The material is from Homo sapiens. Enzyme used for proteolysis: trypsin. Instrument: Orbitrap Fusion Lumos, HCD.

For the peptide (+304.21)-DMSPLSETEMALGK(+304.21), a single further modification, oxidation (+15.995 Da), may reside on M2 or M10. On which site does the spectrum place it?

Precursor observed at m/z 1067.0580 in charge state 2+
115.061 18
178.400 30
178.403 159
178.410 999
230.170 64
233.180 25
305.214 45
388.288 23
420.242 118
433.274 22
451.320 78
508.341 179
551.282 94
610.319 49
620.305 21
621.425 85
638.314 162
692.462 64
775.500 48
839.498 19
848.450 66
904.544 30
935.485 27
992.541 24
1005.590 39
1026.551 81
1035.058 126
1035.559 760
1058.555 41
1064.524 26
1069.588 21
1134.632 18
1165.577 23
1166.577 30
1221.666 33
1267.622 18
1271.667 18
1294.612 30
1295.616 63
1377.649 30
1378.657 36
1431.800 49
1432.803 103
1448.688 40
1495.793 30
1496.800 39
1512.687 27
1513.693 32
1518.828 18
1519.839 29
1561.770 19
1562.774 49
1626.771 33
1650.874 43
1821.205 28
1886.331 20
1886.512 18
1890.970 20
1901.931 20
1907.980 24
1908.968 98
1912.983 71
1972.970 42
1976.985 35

Localization to M10 is in line with b2 at 551.282, b3 at 638.314 and b9 at 1294.612; localization to M2 is not. Site assignment: M10 ((+304.21)-DMSPLSETEM(+15.99)ALGK(+304.21)).

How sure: confident
Explained peaks: 451.320 [y1] | 508.341 [y2] | 621.425 [y3] | 692.462 [y4] | 839.498 [y5] | 1069.588 [y7] | 1495.793 [y11] | 420.242 [b1] | 551.282 [b2] | 638.314 [b3] | 848.450 [b5] | 935.485 [b6] | 1064.524 [b7] | 1165.577 [b8] | 1294.612 [b9] | 1512.687 [b11] | 775.500 [y5-CH4SO] | 904.544 [y6-CH4SO] | 1005.590 [y7-CH4SO] | 1134.632 [y8-CH4SO] | 1221.666 [y9-CH4SO] | 1431.800 [y11-CH4SO] | 1518.828 [y12-CH4SO] | 620.305 [b3-H2O] | 1377.649 [b10-CH4SO] | 1448.688 [b11-CH4SO] | 1561.770 [b12-CH4SO] | 610.319 [a3] | 1035.058 [precursor-CH4SO(2+)] | 305.214 [whole tag] | 1166.577 [b8 13C] | 1378.657 [b10-CH4SO 13C] | 1496.800 [y11 13C] | 1513.693 [b11 13C] | 1519.839 [y12-CH4SO 13C]